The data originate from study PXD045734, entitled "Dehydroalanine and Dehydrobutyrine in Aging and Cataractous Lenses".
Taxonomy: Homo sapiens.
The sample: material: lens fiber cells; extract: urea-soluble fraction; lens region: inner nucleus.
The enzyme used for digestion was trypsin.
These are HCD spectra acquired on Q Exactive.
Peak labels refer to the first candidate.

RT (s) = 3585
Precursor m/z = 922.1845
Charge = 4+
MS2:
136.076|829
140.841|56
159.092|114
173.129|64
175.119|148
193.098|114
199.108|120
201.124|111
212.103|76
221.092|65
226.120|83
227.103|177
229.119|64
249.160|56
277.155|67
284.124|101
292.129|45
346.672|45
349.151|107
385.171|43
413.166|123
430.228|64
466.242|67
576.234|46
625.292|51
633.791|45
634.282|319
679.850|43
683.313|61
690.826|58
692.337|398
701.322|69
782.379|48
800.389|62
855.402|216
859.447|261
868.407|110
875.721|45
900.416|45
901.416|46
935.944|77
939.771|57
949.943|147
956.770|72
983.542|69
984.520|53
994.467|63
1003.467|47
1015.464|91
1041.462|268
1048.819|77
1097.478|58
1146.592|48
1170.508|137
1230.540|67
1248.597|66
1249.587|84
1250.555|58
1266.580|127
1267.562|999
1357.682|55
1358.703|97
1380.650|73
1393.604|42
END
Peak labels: y1 at 175.12 | y3 at 466.24 | y5 at 692.34 | y5++ at 346.67 | y6 at 855.40 | y8 at 1041.46 | y9 at 1170.51 | y10 at 1267.56 | y10++ at 634.28 | y11 at 1380.65 | y11++ at 690.83 | b2 at 229.12 | b7 at 701.32 | b8 at 800.39 | b11 at 1248.60 | b16++ at 868.41 | b17++ at 949.94 | b18++ at 1015.46 | b7-H2O at 683.31 | b8-H2O at 782.38 | b22-H2O++ at 1249.59 | a2 at 201.12 | GY-CO internal at 193.10 | PQ[Deamidated]-CO internal at 199.11 | GY internal at 221.09 | PQ[Deamidated] internal at 227.10 | YI-CO internal at 249.16 | YI internal at 277.16 | PQ[Deamidated]G internal at 284.12 | YQ internal at 292.13 | PQ[Deamidated]GE internal at 413.17 | PQ[Deamidated]GEY internal at 576.23 | Y immonium at 136.08 | W immonium at 159.09
Suggested sequence: VEGGTWAVYERPN[Deamidated]FAGYMYILPQ[Deamidated]GEYPEYQR
Confidence: 0.75
Other contenders: VEGGTWAVYER[Deamidated]PNFAGYMYILPQ[Deamidated]GEYPEYQR (prob. 0.05)
Source protein: Gamma-crystallin S (CRYGS, P22914)
Protein positions: 42-72